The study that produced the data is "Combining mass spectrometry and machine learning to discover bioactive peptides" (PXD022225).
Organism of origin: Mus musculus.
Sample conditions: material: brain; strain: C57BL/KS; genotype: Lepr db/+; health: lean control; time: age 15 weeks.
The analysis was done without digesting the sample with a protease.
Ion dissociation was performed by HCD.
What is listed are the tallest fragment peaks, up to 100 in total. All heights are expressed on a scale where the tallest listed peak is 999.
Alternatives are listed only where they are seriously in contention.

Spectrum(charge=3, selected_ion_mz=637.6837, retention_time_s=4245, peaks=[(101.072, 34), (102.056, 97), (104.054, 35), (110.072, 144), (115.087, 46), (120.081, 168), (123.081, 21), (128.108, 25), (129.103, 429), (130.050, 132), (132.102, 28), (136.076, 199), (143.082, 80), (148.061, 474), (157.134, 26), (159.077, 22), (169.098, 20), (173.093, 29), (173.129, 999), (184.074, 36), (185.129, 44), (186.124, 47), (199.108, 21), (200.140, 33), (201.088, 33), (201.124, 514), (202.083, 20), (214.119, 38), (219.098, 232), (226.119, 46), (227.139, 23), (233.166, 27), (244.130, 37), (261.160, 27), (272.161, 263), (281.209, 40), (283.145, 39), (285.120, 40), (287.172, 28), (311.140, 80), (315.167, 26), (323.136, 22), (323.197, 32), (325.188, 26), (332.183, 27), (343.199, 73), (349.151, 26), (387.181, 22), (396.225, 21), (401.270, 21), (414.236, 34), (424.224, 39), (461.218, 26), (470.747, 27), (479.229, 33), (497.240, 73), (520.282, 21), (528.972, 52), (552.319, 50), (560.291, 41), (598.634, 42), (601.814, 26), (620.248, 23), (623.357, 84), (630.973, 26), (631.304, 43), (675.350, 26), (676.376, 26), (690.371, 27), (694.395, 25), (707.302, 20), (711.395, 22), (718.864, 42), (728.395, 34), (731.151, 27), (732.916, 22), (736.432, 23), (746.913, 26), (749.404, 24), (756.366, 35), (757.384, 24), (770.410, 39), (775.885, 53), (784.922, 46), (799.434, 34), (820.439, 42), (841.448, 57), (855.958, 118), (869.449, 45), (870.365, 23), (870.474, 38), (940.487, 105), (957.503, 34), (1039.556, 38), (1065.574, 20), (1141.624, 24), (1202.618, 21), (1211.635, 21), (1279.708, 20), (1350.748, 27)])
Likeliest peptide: SLAAATGKQELAKYFLAE
P(correct): 99%
Mods: none; Formula: C87H139N21O27; Error: +7.5 ppm; Intensity explained: 67%; Backbone bonds with an ion: 11 of 17; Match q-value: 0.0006; Protein match: Somatostatin (Sst, P60041); Protein positions: 38-55; Organism: Mus musculus; Observed mass: 1910.029 Da
Ion assignments:
101.07  immonium Q
102.06  immonium E
115.09  internal AA-CO
120.08  immonium F
130.05  y1-H2O
136.08  immonium Y
143.08  internal AA
148.06  y1
157.13  internal LA-CO
159.08  internal TG
173.09  internal AT
173.13  a2
185.13  internal LA
186.12  internal GK
200.14  internal AK
201.09  y2-H2O
201.12  b2
214.12  internal AAA
219.10  y2
226.12  internal AAT-H2O
233.17  internal FL-CO
244.13  internal AAT
261.16  internal FL
272.16  b3
283.15  internal YF-CO
287.17  internal TGK
311.14  internal YF
315.17  internal AAAT
325.19  b4-H2O
332.18  y3
343.20  b4
396.23  b5-H2O
414.24  b5
424.22  internal YFL
552.32  internal KYFL
690.37  y12-NH3^2+
749.40  y13^2+
770.41  y6
784.92  y14^2+
820.44  y15^2+
841.45  y7
855.96  y16^2+
957.50  b10
1065.57  y9-H2O
1141.62  b12
1211.64  y10
Probable co-eluting peptide: DDKNSFYVALERVSHE [z=3] - y2 285.12, b6 707.30, y6 756.37, y7 869.45, b7 870.37, y8 940.49, y9 1039.56, y10 1202.62